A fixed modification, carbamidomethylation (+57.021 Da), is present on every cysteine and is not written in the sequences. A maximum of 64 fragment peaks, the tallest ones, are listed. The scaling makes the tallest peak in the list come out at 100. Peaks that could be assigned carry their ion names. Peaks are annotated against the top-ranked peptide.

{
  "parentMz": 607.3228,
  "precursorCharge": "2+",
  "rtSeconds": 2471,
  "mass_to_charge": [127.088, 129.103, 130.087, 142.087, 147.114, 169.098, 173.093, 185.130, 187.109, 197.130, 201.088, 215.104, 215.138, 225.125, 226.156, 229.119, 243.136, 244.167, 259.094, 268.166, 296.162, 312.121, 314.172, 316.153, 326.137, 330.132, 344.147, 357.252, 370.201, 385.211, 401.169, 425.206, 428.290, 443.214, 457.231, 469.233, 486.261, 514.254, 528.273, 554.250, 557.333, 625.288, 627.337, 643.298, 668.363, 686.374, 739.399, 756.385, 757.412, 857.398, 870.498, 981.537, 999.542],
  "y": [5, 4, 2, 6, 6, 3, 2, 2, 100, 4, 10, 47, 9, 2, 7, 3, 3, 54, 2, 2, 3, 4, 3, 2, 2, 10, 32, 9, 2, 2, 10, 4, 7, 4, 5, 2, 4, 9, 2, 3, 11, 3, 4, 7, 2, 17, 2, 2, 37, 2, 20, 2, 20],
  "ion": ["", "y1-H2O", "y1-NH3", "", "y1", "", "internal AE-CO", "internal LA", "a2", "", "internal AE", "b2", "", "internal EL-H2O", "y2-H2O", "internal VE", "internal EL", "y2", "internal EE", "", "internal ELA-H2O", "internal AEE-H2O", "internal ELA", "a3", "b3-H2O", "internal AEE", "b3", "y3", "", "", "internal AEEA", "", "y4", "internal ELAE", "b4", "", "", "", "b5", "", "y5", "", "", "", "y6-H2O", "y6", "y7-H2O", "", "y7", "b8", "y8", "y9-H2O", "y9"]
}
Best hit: DVELAEEALPK - high, 99%
Elemental formula: C53H88N12O20
Precursor mass error: +6.0 ppm
Matched intensity: 86%
Observed mass: 1212.631 Da
Stretches of unproven order: D1-V2

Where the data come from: Sample: Homo sapiens. Protease used: trypsin. The fragmentation method was HCD.